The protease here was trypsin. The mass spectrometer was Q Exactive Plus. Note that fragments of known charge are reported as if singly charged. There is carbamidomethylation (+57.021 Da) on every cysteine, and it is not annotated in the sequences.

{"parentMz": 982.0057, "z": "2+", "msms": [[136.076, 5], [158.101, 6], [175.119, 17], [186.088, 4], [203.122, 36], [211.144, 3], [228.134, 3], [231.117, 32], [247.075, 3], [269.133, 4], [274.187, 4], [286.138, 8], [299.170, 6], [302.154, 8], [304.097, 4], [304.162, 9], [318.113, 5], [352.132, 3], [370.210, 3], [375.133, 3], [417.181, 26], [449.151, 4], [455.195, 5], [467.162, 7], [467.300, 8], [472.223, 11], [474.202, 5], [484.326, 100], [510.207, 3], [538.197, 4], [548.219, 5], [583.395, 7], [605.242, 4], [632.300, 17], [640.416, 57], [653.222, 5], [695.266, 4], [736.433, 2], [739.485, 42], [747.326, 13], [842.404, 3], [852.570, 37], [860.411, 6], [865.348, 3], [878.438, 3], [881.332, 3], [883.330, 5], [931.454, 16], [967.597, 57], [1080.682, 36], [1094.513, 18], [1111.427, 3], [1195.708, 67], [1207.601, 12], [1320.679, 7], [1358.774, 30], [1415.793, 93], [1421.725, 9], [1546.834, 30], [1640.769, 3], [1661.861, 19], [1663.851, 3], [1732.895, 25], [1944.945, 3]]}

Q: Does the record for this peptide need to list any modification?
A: Modifications to report: none.

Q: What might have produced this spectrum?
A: MVADMGYDIDIVGVPIVR
Conf.: almost certain, 99%
Close rivals: none

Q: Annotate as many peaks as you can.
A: imm Y 136.08; y1 175.12; a2 203.12; internal PI 211.14; b2 231.12; internal DM 247.08; y2 274.19; internal VAD 286.14; b3 302.15; internal DMG 304.10; internal ADM 318.11; internal MGY 352.13; internal ADMG 375.13; b4 417.18; internal DMGY 467.16; y4-NH3 467.30; y4 484.33; b5 548.22; y5 583.40; b6 605.24; y6 640.42; y7 739.49; y8 852.57; b8 883.33; y9 967.60; y10 1080.68; y11 1195.71; y12 1358.77; y13 1415.79; y14 1546.83; y15 1661.86; y16 1732.90